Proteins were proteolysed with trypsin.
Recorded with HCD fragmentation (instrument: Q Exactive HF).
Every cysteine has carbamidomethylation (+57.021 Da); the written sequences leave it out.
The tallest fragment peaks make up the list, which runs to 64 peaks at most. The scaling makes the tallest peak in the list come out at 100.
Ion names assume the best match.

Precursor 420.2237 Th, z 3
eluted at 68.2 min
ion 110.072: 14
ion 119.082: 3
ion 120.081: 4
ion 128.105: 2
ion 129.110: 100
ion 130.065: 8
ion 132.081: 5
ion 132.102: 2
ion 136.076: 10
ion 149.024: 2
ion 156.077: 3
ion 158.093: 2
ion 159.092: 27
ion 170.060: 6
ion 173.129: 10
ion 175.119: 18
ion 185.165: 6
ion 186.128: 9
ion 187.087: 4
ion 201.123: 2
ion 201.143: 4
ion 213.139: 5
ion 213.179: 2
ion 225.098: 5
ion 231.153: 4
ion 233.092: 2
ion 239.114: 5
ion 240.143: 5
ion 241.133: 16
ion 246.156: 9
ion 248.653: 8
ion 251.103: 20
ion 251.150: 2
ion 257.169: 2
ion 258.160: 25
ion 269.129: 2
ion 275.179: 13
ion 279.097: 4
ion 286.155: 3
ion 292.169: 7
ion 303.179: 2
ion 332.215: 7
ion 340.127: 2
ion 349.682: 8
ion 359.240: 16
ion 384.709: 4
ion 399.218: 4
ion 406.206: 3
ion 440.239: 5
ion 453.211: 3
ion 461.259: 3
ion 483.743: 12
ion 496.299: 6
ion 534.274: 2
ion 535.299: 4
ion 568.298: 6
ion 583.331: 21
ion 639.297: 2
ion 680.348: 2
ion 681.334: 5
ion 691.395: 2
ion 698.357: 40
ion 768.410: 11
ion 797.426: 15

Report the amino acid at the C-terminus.
R, that is, arginine.

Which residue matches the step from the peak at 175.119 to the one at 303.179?
gap=128.060; residue=glutamine (Q); residue mass=128.059

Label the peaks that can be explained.
ion	m/z
y1 +R	175.12
y2 +Q	303.18
y3 +H	440.24
y4 +Q	568.30
y6 +SL	768.41
y6²⁺	384.71
b2 +DY	279.10
y1-NH3	158.09
y2-NH3	286.16
a2	251.10
imm(H)	110.07
imm(Y)	136.08

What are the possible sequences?
  DYLVSLQHQR	0.99

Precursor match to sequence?
The calculated value is m/z 420.2228, and the resulting error is +2.1 ppm.